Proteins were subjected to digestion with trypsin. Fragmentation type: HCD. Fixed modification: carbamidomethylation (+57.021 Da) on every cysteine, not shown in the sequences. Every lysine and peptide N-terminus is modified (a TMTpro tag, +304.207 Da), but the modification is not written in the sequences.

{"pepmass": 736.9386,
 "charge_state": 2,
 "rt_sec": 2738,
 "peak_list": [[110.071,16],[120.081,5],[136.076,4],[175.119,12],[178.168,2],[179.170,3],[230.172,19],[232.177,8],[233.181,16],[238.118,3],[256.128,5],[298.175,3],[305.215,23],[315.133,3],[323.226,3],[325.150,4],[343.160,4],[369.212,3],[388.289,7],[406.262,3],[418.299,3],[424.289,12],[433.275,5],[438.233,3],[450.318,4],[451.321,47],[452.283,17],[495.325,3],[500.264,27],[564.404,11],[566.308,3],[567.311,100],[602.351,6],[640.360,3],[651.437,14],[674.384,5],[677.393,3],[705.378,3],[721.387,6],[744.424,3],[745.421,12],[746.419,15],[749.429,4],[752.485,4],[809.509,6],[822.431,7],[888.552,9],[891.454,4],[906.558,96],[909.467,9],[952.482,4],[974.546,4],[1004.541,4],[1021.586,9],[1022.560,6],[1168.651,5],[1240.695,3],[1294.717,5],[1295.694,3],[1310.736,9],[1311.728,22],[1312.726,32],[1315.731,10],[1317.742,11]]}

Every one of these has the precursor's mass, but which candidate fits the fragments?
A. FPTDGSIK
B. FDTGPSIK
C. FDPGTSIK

Select C (FDPGTSIK). The counts of b and y ions that match are 8 for A, 10 for B and 12 for C.

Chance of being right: 0.90
Assigned peaks: 120.08 Imm-F, 238.12 internal-PGT-H2O, 256.13 internal-PGT, 305.22 intact tag, 343.16 internal-PGTS, 424.29 a1, 451.32 y1, 452.28 b1, 564.40 y2, 567.31 b2, 651.44 y3, 721.39 b4, 752.49 y4, 809.51 y5, 822.43 b5, 888.55 y6-H2O, 891.45 b6-H2O, 906.56 y6, 909.47 b6, 1004.54 b7-H2O, 1021.59 y7